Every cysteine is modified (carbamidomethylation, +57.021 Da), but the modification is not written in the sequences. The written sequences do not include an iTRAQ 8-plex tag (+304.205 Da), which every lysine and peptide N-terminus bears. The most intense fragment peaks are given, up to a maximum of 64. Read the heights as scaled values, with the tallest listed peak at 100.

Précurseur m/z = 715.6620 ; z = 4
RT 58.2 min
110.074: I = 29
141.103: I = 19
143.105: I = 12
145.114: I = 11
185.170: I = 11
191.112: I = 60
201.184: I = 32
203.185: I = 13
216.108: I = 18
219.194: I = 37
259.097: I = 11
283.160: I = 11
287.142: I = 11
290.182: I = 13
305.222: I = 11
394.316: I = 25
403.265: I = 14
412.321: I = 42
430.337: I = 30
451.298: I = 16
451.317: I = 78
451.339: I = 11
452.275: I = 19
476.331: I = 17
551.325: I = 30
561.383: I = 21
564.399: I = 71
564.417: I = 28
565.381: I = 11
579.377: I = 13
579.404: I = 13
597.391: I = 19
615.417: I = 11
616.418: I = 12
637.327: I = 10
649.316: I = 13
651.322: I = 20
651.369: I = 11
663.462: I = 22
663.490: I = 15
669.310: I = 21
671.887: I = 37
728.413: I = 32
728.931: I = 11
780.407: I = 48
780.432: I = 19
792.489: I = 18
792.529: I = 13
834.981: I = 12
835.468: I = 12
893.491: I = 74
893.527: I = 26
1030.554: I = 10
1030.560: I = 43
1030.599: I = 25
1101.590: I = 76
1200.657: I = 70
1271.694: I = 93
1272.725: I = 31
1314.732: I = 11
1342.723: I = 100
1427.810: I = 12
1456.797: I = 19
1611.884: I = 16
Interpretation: FGAAELHAVAALVGGIASQEVIK
Est. probability: 0.99
Mods: only the fixed ones
Chemical formula: C116[13C]14H215N33[15N]2O36
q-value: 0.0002
Peak identities: 110.074 -> immonium H, 451.317 -> y1, 452.275 -> b1, 564.399 -> y2, 651.369 -> b4, 663.462 -> y3, 671.887 -> b11^2, 728.413 -> b12^2, 780.432 -> b5, 834.981 -> b15^2, 893.491 -> b6, 1030.560 -> b7, 1101.590 -> b8, 1200.657 -> b9, 1271.694 -> b10, 1314.732 -> a11, 1342.723 -> b11, 1611.884 -> b14

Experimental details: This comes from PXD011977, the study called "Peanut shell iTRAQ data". Sample: Arachis hypogaea. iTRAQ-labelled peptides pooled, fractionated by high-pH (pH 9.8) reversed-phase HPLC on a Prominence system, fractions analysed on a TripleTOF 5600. Conditions of this sample: run type: fraction series; material: shell; extract: high-pH reversed-phase peptide fraction; itraq channels: mixed treatment conditions. Proteolytic enzyme: trypsin. These spectra were measured on TripleTOF 5600.